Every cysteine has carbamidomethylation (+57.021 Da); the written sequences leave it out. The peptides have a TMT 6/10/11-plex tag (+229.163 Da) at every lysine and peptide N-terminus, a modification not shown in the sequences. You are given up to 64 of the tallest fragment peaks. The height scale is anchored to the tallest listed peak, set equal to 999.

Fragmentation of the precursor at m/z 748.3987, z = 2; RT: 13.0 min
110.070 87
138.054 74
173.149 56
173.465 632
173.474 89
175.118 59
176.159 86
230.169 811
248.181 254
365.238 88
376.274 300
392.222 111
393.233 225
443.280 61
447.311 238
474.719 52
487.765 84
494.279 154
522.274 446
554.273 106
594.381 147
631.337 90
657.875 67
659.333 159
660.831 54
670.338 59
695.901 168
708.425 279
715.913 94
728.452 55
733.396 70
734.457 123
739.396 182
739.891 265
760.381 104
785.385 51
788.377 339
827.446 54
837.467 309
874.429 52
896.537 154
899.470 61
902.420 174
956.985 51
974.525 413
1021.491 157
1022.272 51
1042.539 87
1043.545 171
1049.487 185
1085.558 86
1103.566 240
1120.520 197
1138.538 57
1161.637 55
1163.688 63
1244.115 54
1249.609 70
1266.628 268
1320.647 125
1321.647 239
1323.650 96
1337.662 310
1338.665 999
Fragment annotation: 376.274 y1 +K, 447.311 y2 +A, 594.381 y3 +F, 708.425 y4 +N, 837.467 y5 +E, 974.525 y6 +H, 487.765 y6^2, 1103.566 y7 +E, 393.233 b1 +Y, 522.274 b2 +E, 659.333 b3 +H, 788.377 b4 +E, 902.420 b5 +N, 1049.487 b6 +F, 1120.520 b7 +A, 1085.558 y7-H2O, 365.238 a1, 494.279 a2, 631.337 a3, 760.381 a4, 874.429 a5, 1021.491 a6, 739.396 parent-H2O^2, 739.891 parent-NH3^2, 110.070 imm. H, 230.169 whole tag
Peptide matches:
- YEHENFAK [very high]
Elemental formula: C63[13C]8H104N14[15N]2O19 | Share of listed intensity explained: 52% | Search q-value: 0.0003 | Species: Chaetomium thermophilum | Order not fixed by the main ion series: none

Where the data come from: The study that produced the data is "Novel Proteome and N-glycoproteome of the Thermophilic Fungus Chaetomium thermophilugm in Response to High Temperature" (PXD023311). The sample was sourced from Thermochaetoides thermophila. Enzyme: trypsin. Instrument: Q Exactive Plus (fragmentation by HCD).